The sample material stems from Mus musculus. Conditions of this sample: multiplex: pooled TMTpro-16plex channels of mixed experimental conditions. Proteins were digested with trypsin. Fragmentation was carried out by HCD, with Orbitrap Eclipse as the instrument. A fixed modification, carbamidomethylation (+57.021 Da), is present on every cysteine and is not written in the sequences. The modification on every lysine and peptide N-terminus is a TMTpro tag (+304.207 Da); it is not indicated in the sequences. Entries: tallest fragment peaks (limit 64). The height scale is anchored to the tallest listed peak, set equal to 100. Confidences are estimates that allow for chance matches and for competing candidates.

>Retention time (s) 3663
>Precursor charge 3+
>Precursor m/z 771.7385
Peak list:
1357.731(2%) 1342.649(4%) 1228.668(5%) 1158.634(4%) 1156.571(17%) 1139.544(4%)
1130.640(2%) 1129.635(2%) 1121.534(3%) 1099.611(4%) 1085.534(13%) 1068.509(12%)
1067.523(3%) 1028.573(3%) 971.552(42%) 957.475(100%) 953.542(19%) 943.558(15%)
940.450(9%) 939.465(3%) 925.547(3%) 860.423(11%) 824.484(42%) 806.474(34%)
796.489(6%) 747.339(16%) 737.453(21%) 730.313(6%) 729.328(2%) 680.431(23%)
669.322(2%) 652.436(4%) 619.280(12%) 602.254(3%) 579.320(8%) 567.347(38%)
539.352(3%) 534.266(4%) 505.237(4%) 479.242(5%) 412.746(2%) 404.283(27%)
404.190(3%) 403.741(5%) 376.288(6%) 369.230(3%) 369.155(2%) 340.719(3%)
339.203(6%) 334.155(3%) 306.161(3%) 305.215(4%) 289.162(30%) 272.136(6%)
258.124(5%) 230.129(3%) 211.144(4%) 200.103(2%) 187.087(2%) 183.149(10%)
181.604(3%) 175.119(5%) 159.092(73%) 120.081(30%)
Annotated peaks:
175.119 → y1+ +R
289.162 → y2+ +N
404.190 → y3+ +D
505.237 → y4+ +T
619.280 → y5+ +N
747.339 → y6+ +Q
860.423 → y7+ +L
957.475 → y8+ +P
479.242 → y8++
1085.534 → y9+ +Q
1156.571 → y10+ +A
1342.649 → y11+ +W
404.283 → b1+ +V
567.347 → b2+ +Y
680.431 → b3+ +I
737.453 → b4+ +G
824.484 → b5+ +S
971.552 → b6+ +F
1228.668 → b8+ +WA
272.136 → y2-NH3+
602.254 → y5-NH3+
729.328 → y6-H2O+
730.313 → y6-NH3+
939.465 → y8-H2O+
940.450 → y8-NH3+
1067.523 → y9-H2O+
1068.509 → y9-NH3+
534.266 → y9-H2O++
1139.544 → y10-NH3+
806.474 → b5-H2O+
953.542 → b6-H2O+
376.288 → a1+
539.352 → a2+
652.436 → a3+
796.489 → a5+
943.558 → a6+
183.149 → internal PL-CO
200.103 → internal AQ
211.144 → internal PL
230.129 → internal WA-CO
258.124 → internal WA
306.161 → internal FW-CO
334.155 → internal FW
339.203 → internal QPL
669.322 → internal PLQNTD
120.081 → immonium F
159.092 → immonium W
305.215 → tag ion
Leading candidate: VYIGSFWAQPLQNTDNR
ID confidence: confident, 99%
Chemical formula: C99[13C]7H158N26[15N]2O30 | Bond coverage: 16 of 16 | From protein: EH domain-containing protein 4 (Ehd4, Q9EQP2) | Species: Mus musculus | Measured neutral mass: 2312.194 Da